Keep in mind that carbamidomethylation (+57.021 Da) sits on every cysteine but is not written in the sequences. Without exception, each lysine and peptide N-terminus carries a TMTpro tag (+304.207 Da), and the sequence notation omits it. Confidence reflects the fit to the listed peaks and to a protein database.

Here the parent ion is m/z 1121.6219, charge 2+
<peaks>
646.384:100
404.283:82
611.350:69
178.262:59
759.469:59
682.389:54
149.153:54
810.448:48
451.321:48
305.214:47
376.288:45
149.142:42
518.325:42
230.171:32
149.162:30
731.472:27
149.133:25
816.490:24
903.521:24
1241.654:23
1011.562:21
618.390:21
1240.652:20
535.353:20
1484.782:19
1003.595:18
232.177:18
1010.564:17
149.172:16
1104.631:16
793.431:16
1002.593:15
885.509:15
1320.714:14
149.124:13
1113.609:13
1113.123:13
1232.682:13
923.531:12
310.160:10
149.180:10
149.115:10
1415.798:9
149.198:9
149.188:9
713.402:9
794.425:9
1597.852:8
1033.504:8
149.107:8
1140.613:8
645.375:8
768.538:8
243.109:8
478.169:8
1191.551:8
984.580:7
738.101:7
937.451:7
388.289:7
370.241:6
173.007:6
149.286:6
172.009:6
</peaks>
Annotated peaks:
ion	m/z
y1 +K	451.321
y2 +C	611.350
y3 +A	682.389
y4 +Q	810.448
y5 +L	923.531
y6 +S	1010.564
y8 +TE	1240.652
b1 +V	404.283
b2 +N	518.325
b3 +Q	646.384
b4 +I	759.469
b5 +G	816.490
b6 +S	903.521
b7 +V	1002.593
b9 +TE	1232.682
b6-H2O	885.509
b7-H2O	984.580
a1	376.288
a3	618.390
a4	731.472
internal NQ	243.109
cleaved tag	305.214
b7 13C	1003.595
y6 13C	1011.562
y8 13C	1241.654
Peptide matches:
* VNQIGSVTESLQACK (prob. 50%)
* VNQIGSVTESIQACK (prob. 50%)
These differ only by I and L, which have the same mass.
Precursor neutral mass: 2241.229 Da

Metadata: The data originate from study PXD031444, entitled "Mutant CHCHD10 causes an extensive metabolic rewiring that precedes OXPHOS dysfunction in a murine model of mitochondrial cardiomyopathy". The sample originates from Mus musculus. Recorded for this sample: material: heart. Protease for the digest: trypsin. The mass spectrometer used was Orbitrap Fusion Lumos, with HCD as the fragmentation method.